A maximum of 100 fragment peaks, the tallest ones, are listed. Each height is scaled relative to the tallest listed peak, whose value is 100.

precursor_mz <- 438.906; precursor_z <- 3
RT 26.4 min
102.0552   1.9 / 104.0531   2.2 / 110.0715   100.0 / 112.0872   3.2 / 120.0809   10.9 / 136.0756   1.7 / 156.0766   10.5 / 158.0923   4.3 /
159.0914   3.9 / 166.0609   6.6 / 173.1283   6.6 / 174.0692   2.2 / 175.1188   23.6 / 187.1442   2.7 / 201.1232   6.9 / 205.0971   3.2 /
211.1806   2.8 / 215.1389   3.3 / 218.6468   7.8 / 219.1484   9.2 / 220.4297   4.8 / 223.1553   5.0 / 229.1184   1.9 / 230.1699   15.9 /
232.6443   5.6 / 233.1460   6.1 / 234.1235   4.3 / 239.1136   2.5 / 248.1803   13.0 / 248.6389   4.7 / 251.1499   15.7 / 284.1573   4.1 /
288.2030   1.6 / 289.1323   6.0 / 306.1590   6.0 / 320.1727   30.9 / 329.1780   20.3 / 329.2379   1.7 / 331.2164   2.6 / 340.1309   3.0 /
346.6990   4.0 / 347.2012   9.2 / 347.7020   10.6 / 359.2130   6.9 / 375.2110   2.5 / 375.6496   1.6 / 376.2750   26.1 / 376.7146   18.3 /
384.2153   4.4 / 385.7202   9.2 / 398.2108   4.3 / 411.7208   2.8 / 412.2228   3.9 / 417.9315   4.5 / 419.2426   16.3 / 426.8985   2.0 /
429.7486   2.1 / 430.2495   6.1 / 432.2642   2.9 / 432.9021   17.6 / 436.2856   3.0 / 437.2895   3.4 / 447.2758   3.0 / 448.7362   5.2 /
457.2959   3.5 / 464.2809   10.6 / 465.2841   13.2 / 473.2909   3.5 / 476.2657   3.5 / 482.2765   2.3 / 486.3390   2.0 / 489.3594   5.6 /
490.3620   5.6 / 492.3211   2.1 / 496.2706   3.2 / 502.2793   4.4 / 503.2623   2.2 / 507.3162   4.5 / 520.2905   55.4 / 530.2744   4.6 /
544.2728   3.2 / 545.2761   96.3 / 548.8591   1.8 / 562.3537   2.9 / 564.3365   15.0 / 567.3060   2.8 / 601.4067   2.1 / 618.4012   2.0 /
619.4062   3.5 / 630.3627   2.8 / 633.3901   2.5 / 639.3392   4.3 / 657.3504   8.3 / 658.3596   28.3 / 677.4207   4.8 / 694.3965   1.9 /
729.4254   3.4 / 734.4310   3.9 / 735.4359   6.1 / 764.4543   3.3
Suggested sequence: [TMT6plex]-EADLHTLMR
How sure: 0.99
Other possibilities: none in contention
Backbone bonds with an ion: 8 of 8; Taxon: Oceanidesulfovibrio marinus; Precursor neutral mass: 1313.696 Da
What each peak is: 175.1188 -> y1; 306.1590 -> y2; 419.2426 -> y3; 520.2905 -> y4; 657.3504 -> y5; 329.1780 -> y5++; 385.7202 -> y6++; 359.2130 -> b1; 430.2495 -> b2; 545.2761 -> b3; 658.3596 -> b4; 398.2108 -> b5++; 448.7362 -> b6++; 158.0923 -> y1-NH3; 289.1323 -> y2-NH3; 502.2793 -> y4-H2O; 503.2623 -> y4-NH3; 639.3392 -> y5-H2O; 320.1727 -> y5-H2O++; 376.7146 -> y6-H2O++; 496.2706 -> b7-H2O++; 331.2164 -> a1; 630.3627 -> a4; 432.9021 -> p-H2O+++; 187.1442 -> internal-TL-CO; 201.1232 -> internal-DL-CO; 215.1389 -> internal-TL; 223.1553 -> internal-LH-CO; 229.1184 -> internal-DL; 239.1136 -> internal-HT; 251.1499 -> internal-LH; 465.2841 -> internal-LHTL; 102.0552 -> imm E; 104.0531 -> imm M; 110.0715 -> imm H; 112.0872 -> imm R-NH3; 230.1699 -> cleaved tag

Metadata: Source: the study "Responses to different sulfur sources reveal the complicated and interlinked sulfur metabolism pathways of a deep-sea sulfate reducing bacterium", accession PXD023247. Derived from Oceanidesulfovibrio marinus. Sample details: run type: fraction series; strain: CS1; material: cells. Enzyme: trypsin. The fragmentation method was HCD, and the measurements were made on Q Exactive Plus.